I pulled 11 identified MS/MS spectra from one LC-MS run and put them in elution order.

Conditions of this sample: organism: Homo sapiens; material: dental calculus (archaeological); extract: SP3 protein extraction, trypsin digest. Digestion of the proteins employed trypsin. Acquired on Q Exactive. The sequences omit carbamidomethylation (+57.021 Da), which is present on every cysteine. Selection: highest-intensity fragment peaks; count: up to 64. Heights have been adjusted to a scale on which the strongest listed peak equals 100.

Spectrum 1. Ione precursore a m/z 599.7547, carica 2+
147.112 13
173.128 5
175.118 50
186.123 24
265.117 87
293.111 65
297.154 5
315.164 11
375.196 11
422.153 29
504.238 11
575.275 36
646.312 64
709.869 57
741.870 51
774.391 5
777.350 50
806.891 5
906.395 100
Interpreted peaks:
175.118  y1 +R
375.196  y3 +AE
504.238  y4 +E
575.275  y5 +A
646.312  y6 +A
777.350  y7 +M
906.395  y8 +E
293.111  b2 +YE
422.153  b3 +E
265.117  a2
What it could be:
- YEEMAAEAER, 99%
Chemical formula: C49H75N13O20S | Error: -2.0 ppm

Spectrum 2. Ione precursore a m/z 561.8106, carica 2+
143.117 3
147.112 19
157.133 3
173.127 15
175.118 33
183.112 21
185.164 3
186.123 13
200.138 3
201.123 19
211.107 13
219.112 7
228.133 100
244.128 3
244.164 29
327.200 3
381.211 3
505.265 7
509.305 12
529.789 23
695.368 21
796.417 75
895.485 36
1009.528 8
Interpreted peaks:
147.112  y1 +K
381.211  y3 +FS
509.305  y4 +K
695.368  y6 +AD
796.417  y7 +T
895.485  y8 +V
1009.528  y9 +N
505.265  y9^2+
228.133  b2 +LN
327.200  b3 +V
211.107  b2-NH3
200.138  a2
173.127  internal VT-CO
183.112  internal VT-H2O
201.123  internal VT
244.128  internal DK
What it could be:
- LNVTADKFSK, 99%
Chemical formula: C50H83N13O16 | Error: -1.3 ppm

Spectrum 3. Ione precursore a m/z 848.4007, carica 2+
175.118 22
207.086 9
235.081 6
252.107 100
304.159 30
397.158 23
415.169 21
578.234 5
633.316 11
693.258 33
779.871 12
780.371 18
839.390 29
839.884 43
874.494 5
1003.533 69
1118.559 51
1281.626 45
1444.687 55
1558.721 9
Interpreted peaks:
175.118  y1 +R
304.159  y2 +E
633.316  y5 +SLE
874.494  y7 +KI
1003.533  y8 +E
1118.559  y9 +D
1281.626  y10 +Y
1444.687  y11 +Y
1558.721  y12 +N
779.871  y12^2+
252.107  b2 +HN
415.169  b3 +Y
578.234  b4 +Y
693.258  b5 +D
235.081  b2-NH3
397.158  b3-H2O
839.390  parent-H2O^2+
839.884  parent-NH3^2+
780.371  y12^2+ iso1
What it could be:
- HNYYDEKISLEER, 99%
Chemical formula: C74H110N20O26 | Error: -1.9 ppm

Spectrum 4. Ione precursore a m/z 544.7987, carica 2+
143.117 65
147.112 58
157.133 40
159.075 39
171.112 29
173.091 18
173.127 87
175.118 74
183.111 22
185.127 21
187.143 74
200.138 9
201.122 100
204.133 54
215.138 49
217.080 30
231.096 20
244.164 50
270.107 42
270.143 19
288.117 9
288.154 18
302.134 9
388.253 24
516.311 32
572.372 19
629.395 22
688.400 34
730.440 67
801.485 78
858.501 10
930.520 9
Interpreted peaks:
147.112  y1 +K
204.133  y2 +G
388.253  y4 +AL
516.311  y5 +Q
629.395  y6 +L
730.440  y7 +T
801.485  y8 +A
930.520  y9 +E
159.075  b2 +AS
288.117  b3 +E
270.107  b3-H2O
302.134  internal EAT
What it could be:
- ASEATLQALGK, 99%
Chemical formula: C46H81N13O17 | Error: -4.1 ppm

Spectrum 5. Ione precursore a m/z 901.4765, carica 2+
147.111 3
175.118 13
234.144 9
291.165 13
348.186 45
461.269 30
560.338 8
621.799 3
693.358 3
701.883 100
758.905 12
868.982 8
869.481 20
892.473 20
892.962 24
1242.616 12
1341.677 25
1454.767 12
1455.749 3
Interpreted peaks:
147.111  y1 +K
234.144  y2 +S
291.165  y3 +G
348.186  y4 +G
461.269  y5 +L
560.338  y6 +V
701.883  y13^2+
1242.616  b11
621.799  b11^2+
1341.677  b12 +V
1454.767  b13 +L
892.473  parent-H2O^2+
892.962  parent-NH3^2+
What it could be:
- AVNDPERPYTVVLGGSK, 90%
Chemical formula: C79H128N22O26 | Error: +0.8 ppm

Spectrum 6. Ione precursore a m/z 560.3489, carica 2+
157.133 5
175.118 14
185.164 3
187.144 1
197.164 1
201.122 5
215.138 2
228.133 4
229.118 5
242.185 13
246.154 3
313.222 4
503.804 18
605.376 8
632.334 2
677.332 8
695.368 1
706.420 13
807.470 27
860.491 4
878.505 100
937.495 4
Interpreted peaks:
175.118  y1 +R
605.376  y5
706.420  y6 +T
807.470  y7 +T
878.505  y8 +A
503.804  y9^2+ +K
242.185  b2 +LK
313.222  b3 +A
860.491  y8-H2O
What it could be:
- LKATTGLFLR, 95%
Chemical formula: C52H90N14O13 | Error: +1.8 ppm

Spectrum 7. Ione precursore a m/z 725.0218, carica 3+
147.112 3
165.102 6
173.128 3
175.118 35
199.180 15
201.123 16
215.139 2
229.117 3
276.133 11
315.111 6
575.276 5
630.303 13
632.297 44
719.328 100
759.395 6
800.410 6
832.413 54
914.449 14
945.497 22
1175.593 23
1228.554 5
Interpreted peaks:
175.118  y1 +R
575.276  y5
632.297  y6 +G
719.328  y7 +S
832.413  y8 +I
945.497  y9 +I
630.303  y12^2+ +PGC
800.410  b8
914.449  b9 +N
1228.554  b12 +PGC
173.128  internal SI-CO
201.123  internal SI
229.117  internal EV
315.111  internal PGC
What it could be:
- GKAEDSIVNPGCIISGGEVDR, 90%
Chemical formula: C89H149N27O34S | Error: -2.1 ppm

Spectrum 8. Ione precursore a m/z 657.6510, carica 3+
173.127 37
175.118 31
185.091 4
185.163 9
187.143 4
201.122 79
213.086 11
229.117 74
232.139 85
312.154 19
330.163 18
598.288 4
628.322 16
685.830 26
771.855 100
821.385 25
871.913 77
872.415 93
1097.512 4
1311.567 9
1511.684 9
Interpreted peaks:
175.118  y1 +R
232.139  y2 +G
598.288  y6
628.322  y11^2+
685.830  y12^2+ +D
771.855  y14^2+ +GD
821.385  y15^2+ +V
871.913  y16^2+ +T
229.117  b2 +VE
330.163  b3 +T
312.154  b3-H2O
201.122  a2
185.091  internal PD-CO
213.086  internal PD
872.415  y16^2+ iso1
What it could be:
- VETVGDDIAWMRPGPDGR, 90%
Chemical formula: C84H131N25O28S | Error: -0.2 ppm

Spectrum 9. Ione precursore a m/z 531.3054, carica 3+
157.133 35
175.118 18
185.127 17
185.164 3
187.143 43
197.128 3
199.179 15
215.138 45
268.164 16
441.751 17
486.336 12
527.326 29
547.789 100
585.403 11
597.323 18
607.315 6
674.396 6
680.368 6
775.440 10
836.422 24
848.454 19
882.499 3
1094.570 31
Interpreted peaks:
175.118  y1 +R
486.336  y4 +VIV
585.403  y5 +V
882.499  y7 +CH
441.751  y7^2+
1094.570  y9 +PD
547.789  y9^2+
597.323  y10^2+ +V
185.127  b2 +AL
268.164  b3-H2O
157.133  a2
187.143  internal LT-CO
197.128  internal VP
215.138  internal LT
What it could be:
- ALTLVPDCHVVIVR, 99%
Chemical formula: C71H122N20O19S | Error: +1.7 ppm

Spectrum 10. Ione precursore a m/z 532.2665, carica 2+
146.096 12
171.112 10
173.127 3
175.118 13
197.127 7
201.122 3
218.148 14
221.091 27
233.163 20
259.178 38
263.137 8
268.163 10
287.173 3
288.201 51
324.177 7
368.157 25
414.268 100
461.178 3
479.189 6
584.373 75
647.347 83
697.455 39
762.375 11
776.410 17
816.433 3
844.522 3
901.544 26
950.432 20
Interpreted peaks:
175.118  y1 +R
288.201  y2 +L
647.347  y5 +PFD
324.177  y5^2+
762.375  y6 +D
950.432  y8 +GM
171.112  b2 +LG
What it could be:
- LGMDPFDLR, 99%
Chemical formula: C47H74N12O14S | Error: +1.5 ppm

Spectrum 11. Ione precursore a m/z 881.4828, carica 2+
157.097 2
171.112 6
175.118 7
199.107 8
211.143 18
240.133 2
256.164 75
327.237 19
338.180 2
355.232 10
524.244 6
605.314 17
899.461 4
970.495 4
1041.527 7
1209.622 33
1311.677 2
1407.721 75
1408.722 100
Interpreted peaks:
175.118  y1 +R
338.180  y2 +Y
524.244  y4 +GE
899.461  y7 +YLV
970.495  y8 +A
1041.527  y9 +A
1209.622  y11 +PA
605.314  y11^2+
1407.721  y13 +PT
157.097  b2 +VG
256.164  b3 +V
355.232  b4 +V
327.237  a4
171.112  internal PT-CO
199.107  internal PT
240.133  internal PAA
1408.722  y13 iso1
What it could be:
- VGVVPTPAAAYLVGEYR, 99%
Chemical formula: C82H128N20O23 | Error: +2.8 ppm